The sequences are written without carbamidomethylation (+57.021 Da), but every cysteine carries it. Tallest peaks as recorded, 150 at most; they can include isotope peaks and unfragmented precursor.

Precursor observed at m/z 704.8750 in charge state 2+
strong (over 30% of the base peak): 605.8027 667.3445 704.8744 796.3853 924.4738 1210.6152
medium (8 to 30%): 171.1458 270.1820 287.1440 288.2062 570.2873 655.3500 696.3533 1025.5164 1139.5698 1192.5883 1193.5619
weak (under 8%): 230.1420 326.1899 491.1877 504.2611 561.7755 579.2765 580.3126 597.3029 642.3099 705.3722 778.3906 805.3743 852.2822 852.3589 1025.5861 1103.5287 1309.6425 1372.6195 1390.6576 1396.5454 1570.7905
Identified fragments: 288.2062 = y2 | 580.3126 = y4 | 667.3445 = y5 | 796.3853 = y6 | 924.4738 = y7 | 1025.5164 = y8 | 1139.5698 = y9 | 570.2873 = y9^2 | 1210.6152 = y10 | 605.8027 = y10^2 | 655.3500 = y11^2 | 270.1820 = b3 | 504.2611 = y8-18^2 | 561.7755 = y9-17^2 | 1192.5883 = y10-18 | 1193.5619 = y10-17 | 597.3029 = y10-17^2 | 1103.5287 = b10-18 | 171.1458 = a2 | 696.3533 = prec-17^2 | 704.8744 = prec^2 | 705.3722 = prec^2 13C
Assignment: VVANTKESYELR
Reliability: confident, 99%
Modifications: none
Monoisotopic mass: 1407.7358 Da
Precursor error: -0.2 ppm
Intensity explained: 86%
Neutral mass: 1407.735 Da
Order not fixed by the main ion series: Y9-E10, L11-R12

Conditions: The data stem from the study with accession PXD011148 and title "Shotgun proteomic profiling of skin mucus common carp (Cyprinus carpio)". Material from Cyprinus carpio was analysed. The sample: material: skin mucus; treatment: Ichthyophthirius multifiliis exposure by cohabitation; time: 1 day post-exposure; group: exposed 1 day. Proteolysis was carried out with trypsin. Which instrument? TripleTOF 5600.